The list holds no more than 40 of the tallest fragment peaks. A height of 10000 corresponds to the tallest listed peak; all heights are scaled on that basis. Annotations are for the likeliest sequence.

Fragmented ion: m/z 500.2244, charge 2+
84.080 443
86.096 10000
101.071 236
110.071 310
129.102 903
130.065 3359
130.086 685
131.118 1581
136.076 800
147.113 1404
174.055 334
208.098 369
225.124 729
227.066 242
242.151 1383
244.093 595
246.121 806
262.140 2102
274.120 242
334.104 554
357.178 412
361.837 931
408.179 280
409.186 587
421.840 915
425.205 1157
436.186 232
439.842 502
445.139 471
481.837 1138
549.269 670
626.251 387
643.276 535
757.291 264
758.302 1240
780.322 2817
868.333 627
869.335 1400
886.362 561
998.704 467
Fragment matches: [(147.113, "y1"), (262.140, "y2"), (425.205, "y3"), (643.276, "y4"), (758.302, "y5"), (886.362, "y6"), (242.151, "b2"), (357.178, "b3"), (129.102, "y1-H2O"), (130.086, "y1-NH3"), (408.179, "y3-NH3"), (626.251, "y4-NH3"), (869.335, "y6-NH3"), (225.124, "b2-NH3"), (244.093, "internal QD"), (334.104, "internal DW(diox)"), (84.080, "K-NH3 immonium"), (86.096, "L/I immonium"), (101.071, "Q immonium"), (136.076, "Y immonium")]
Top candidate: IQDW(diox)YDK
Assignment confidence: probable, 90%
Mods: dioxidation on W4
Calculated monoisotopic mass: 998.4345 Da
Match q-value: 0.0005
Protein: Keratin, type I cytoskeletal 9 (KRT9, P35527)
Protein's organism: Homo sapiens
Observed mass: 998.434 Da
Residues the ladder does not order: none

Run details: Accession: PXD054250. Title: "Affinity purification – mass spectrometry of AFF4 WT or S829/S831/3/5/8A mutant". The sample is from Homo sapiens. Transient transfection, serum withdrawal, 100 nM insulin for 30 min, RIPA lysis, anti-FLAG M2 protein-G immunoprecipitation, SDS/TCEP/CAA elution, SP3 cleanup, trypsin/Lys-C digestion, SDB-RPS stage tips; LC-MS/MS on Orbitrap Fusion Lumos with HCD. Conditions of this sample: strain: HEK293T; material: cells; treatment: insulin; dose: 100 nM; time: 30 min; extract: anti-FLAG immunoprecipitation. The digestion used trypsin. Note that the instrument was Orbitrap Fusion Lumos. Processing: isotope clusters collapsed and converted to charge 1; other peaks left as measured.